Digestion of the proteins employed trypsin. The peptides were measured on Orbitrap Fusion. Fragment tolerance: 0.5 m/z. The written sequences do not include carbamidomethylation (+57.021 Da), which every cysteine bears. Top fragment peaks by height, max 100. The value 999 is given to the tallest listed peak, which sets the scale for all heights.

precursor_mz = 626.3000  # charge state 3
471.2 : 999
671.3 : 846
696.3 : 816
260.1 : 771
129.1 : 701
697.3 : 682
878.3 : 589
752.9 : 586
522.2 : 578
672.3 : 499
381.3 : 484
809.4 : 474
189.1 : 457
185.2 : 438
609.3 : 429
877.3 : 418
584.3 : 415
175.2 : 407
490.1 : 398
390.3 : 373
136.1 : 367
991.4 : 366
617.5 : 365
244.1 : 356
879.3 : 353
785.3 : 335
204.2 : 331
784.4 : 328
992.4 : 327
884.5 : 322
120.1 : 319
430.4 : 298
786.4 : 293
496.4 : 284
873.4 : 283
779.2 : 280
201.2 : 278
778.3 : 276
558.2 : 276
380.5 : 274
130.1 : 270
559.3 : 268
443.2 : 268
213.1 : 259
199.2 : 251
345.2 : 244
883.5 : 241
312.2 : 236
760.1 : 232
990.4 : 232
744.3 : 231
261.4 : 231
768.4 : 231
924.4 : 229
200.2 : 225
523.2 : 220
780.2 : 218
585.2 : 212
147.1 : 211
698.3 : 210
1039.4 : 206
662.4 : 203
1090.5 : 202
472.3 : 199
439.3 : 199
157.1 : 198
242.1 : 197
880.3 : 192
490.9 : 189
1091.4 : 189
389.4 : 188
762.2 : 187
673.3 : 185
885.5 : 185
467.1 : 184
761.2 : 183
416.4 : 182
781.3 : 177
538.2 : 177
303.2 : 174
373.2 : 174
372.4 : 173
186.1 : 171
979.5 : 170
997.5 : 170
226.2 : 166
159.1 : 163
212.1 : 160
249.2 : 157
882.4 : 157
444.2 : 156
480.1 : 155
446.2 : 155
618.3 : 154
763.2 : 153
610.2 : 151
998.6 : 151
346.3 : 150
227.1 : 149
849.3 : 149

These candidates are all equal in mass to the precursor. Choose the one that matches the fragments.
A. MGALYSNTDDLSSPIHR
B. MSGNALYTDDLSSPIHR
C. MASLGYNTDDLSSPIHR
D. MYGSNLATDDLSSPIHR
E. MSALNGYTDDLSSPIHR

Option A. Counting the matched b and y ions gives 16 for A, 13 for B, 11 for C, 14 for D and 11 for E.

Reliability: confident
What each peak is: Imm-Y 136.1; y(1)-H2O 157.1; y(1) 175.2; b(2) 189.1; b(3) 260.1; y(2) 312.2; a(4) 345.2; b(4) 373.2; y(4) 522.2; y(4) iso1 523.2; y(5) 609.3; y(5) iso1 610.2; y(12)++ 671.3; y(6) 696.3; y(13)++ 752.9; y(7) 809.4; y(16)++ 873.4; y(8) 924.4; y(9) 1039.4